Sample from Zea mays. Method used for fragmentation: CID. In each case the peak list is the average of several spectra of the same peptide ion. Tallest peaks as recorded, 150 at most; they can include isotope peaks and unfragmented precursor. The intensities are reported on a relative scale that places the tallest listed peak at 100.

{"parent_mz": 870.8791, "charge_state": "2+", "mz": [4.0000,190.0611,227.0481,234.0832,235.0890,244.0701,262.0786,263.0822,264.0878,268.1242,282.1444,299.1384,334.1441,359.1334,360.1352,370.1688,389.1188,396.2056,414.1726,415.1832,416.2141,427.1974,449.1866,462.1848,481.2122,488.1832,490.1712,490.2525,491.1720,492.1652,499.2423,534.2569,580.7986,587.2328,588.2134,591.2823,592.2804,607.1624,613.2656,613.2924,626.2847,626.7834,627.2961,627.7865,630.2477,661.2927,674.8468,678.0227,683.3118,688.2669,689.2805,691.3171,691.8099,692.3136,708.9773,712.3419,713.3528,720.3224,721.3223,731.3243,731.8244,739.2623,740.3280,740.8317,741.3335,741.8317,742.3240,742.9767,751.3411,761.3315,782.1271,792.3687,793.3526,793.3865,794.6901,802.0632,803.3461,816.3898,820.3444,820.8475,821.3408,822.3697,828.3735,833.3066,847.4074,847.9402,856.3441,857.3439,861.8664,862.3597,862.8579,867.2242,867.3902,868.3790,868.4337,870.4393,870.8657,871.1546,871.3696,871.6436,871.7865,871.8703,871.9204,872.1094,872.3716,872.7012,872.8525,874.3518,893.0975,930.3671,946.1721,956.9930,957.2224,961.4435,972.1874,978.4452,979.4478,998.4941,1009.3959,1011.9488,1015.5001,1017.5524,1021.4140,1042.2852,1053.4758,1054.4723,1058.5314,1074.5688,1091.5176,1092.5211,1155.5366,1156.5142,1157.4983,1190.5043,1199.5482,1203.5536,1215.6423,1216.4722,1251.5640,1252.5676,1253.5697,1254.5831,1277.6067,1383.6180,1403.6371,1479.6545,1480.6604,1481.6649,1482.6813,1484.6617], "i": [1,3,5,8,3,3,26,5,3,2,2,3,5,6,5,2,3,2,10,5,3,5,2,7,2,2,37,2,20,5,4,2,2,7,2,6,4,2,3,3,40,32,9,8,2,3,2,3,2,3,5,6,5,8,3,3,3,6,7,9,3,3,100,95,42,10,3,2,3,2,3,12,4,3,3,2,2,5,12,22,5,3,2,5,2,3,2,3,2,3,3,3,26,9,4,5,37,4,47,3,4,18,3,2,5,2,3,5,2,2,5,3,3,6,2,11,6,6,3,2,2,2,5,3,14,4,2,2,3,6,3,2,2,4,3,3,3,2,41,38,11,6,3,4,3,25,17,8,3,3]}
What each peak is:
m/z 591.2823: y4
m/z 720.3224: y5 +E
m/z 867.3902: y6 +F
m/z 1053.4758: y7 +W
m/z 1251.5640: y9 +PT
m/z 626.2847: y9^2+
m/z 691.8099: y10^2+ +M
m/z 1479.6545: y11 +P
m/z 740.3280: y11^2+
m/z 820.3444: y12^2+ +C[+57.0215]
m/z 262.0786: b2 +TC[+57.0215]
m/z 359.1334: b3 +P
m/z 490.1712: b4 +M
m/z 587.2328: b5 +P
m/z 688.2669: b6 +T
m/z 874.3518: b7 +W
m/z 1021.4140: b8 +F
m/z 731.3243: y11-H2O^2+
m/z 244.0701: b2-H2O
m/z 856.3441: b7-H2O
m/z 234.0832: a2
m/z 462.1848: a4
m/z 861.8664: parent-H2O^2+
m/z 862.3597: parent-NH3^2+
m/z 870.8657: parent^2+
m/z 427.1974: internal-PMPT
m/z 613.2656: internal-PMPTW
m/z 661.2927: internal-PTWFE
m/z 235.0890: a2 iso1
m/z 263.0822: b2 iso1
m/z 491.1720: b4 iso1
m/z 592.2804: y4 iso1
m/z 626.7834: y9^2+ iso1
m/z 627.2961: y9^2+ iso2
m/z 692.3136: y10^2+ iso1
m/z 731.8244: y11-H2O^2+ iso1
m/z 740.8317: y11^2+ iso1
m/z 741.3335: y11^2+ iso2
m/z 741.8317: y11^2+ iso3
m/z 820.8475: y12^2+ iso1
m/z 821.3408: y12^2+ iso2
m/z 862.8579: parent-NH3^2+ iso1
m/z 868.3790: y6 iso1
m/z 871.3696: parent^2+ iso1
m/z 871.8703: parent^2+ iso2
m/z 872.3716: parent^2+ iso3
m/z 1054.4723: y7 iso1
m/z 1252.5676: y9 iso1
m/z 1253.5697: y9 iso2
m/z 1254.5831: y9 iso3
m/z 1480.6604: y11 iso1
m/z 1481.6649: y11 iso2
m/z 1482.6813: y11 iso3
Assignment: TC[+57.0215]PMPTWFETWER
Match probability: 0.99
Close rivals: none
Explained intensity: 72%
Backbone bonds with an ion: 9 of 12
Residues whose order the peaks leave open: T10-R13